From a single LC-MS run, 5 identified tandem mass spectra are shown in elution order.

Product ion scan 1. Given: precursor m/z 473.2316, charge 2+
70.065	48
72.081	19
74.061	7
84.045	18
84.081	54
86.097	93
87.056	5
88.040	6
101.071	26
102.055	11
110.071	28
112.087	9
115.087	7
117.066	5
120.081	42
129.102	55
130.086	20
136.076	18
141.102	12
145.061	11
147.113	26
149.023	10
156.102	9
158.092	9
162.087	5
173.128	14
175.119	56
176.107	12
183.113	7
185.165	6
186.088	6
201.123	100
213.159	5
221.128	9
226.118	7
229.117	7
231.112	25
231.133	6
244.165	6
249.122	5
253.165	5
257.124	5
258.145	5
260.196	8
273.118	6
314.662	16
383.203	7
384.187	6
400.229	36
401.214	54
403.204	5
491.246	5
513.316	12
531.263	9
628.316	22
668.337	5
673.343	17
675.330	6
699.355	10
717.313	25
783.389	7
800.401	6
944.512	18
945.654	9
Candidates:
1. SGQC(+57.02)LPAGR	99%
PTMs: carbamidomethylation on C4
Fragment matches: 70.065 [immonium P]; 84.045 [immonium Q-NH3]; 86.097 [immonium L/I]; 101.071 [immonium Q]; 112.087 [immonium R-NH3]; 117.066 [a2]; 145.061 [b2]; 158.092 [y1-NH3]; 175.119 [y1]; 226.118 [internal PAG]; 273.118 [b3]; 383.203 [y4-NH3]; 400.229 [y4]; 513.316 [y5]; 673.343 [y6]

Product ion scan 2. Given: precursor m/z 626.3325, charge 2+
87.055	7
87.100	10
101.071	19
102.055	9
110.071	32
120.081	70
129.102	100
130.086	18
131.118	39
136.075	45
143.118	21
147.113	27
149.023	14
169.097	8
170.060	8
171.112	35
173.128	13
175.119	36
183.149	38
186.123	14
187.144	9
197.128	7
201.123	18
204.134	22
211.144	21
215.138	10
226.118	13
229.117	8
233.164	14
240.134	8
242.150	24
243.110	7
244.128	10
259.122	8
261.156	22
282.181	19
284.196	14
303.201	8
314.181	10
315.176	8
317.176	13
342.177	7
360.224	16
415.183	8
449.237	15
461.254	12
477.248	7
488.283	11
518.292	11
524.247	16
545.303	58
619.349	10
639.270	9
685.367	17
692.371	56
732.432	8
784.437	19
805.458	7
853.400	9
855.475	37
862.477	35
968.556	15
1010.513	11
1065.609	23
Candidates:
1. LQYDLTGSINK	90%
PTMs: none
Fragment matches: 87.055 [immonium N]; 101.071 [immonium Q]; 129.102 [y1-H2O]; 130.086 [y1-NH3]; 136.075 [immonium Y]; 147.113 [y1]; 242.150 [b2]; 244.128 [y2-NH3]; 261.156 [y2]; 518.292 [y5]; 732.432 [y7]; 1010.513 [y9]

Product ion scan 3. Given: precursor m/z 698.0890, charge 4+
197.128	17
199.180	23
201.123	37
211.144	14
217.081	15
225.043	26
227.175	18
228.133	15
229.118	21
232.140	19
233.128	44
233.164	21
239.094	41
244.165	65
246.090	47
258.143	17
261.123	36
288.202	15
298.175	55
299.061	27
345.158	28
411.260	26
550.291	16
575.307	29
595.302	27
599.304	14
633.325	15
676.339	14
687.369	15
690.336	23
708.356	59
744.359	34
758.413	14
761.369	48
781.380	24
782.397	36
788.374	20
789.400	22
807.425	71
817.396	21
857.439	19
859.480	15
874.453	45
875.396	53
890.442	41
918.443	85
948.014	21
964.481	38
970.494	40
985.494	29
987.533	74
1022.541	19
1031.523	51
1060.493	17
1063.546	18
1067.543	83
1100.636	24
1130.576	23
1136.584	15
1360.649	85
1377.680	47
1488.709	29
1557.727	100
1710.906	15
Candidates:
1. MNVLHWHIVDDQSFPYVSETFPK	99%
PTMs: none
Fragment matches: 217.081 [internal SE]; 233.128 [internal PY-CO]; 244.165 [y2]; 246.090 [b2]; 261.123 [internal PY]; 345.158 [b3]; 595.302 [b5]; 708.356 [y6]; 781.380 [b6]; 788.374 [b13²⁺]; 807.425 [y7]; 890.442 [a7]; 918.443 [b7]; 970.494 [y8]; 1031.523 [b8]; 1067.543 [y9]; 1360.649 [b11]; 1488.709 [b12]; 1557.727 [b13-H2O]

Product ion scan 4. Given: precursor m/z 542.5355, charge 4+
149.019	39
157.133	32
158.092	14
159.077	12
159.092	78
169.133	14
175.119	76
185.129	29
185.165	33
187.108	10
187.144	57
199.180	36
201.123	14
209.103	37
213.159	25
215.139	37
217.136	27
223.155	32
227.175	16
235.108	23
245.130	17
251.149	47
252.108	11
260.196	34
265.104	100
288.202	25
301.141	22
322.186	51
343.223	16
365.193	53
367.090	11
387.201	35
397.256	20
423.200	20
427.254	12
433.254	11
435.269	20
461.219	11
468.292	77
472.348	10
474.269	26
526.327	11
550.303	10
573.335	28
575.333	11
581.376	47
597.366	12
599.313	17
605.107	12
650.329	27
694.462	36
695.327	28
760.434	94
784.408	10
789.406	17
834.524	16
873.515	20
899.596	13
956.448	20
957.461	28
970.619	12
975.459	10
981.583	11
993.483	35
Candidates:
1. LNHLGDWGTQFGM(+15.99)LIAHLK	90%
PTMs: oxidation on M13
Fragment matches: 159.092 [immonium W]; 260.196 [y2]; 322.186 [internal IAH]; 365.193 [b3]; 397.256 [y3]; 423.200 [internal HLGD]; 435.269 [internal LIAH]; 468.292 [y4]; 581.376 [y5]; 650.329 [b6]; 694.462 [y6]; 834.524 [y8-CH4SO]; 981.583 [y9-CH4SO]

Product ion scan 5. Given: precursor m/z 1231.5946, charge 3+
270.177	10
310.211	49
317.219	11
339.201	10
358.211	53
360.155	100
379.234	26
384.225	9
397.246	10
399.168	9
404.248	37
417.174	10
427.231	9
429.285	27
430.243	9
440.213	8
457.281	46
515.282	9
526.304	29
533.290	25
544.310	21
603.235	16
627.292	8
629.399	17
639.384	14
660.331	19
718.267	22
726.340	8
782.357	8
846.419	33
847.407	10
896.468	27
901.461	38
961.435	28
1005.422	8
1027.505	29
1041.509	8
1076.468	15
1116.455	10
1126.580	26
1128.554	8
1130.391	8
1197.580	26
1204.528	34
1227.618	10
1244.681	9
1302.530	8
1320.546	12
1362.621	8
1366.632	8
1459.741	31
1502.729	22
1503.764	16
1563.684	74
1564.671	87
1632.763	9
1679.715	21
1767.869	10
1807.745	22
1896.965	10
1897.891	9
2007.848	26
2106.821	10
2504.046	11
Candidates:
1. IVGNPFDLNTTQGPQVDEHQFQTVMSYIESGIK	90%
PTMs: none
Fragment matches: 270.177 [b3]; 317.219 [y3]; 384.225 [b4]; 404.248 [y4]; 515.282 [y5-H2O]; 533.290 [y5]; 726.340 [b7-NH3]; 896.468 [y8]; 1027.505 [y9]; 1126.580 [y10]; 1227.618 [y11]; 1502.729 [y13]; 1767.869 [y15]

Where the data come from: Organism(s): Schistosoma mansoni. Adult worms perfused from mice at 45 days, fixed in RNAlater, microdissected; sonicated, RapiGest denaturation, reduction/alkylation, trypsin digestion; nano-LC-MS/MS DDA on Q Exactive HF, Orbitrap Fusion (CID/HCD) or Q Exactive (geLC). The sample: material: male head; time: adult, 45 days after mouse infection; sex: male. Peptides were generated by digestion with trypsin.